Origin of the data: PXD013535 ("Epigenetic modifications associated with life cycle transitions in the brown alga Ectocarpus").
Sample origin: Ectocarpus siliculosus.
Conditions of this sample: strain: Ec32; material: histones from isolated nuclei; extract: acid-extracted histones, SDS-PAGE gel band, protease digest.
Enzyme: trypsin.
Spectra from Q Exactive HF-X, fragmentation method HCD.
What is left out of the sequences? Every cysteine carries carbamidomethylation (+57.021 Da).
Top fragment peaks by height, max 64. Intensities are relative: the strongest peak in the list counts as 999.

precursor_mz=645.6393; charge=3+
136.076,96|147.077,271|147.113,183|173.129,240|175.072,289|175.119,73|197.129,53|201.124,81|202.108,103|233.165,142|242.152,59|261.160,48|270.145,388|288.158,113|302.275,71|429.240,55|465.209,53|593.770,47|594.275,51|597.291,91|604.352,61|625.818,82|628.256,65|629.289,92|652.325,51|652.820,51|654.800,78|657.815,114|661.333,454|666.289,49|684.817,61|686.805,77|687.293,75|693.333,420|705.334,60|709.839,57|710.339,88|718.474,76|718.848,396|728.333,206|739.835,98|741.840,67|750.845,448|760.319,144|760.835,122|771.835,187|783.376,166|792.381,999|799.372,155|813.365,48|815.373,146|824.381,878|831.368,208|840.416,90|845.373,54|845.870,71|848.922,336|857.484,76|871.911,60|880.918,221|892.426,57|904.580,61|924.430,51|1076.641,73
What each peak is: nothing assigned
Call: no confident match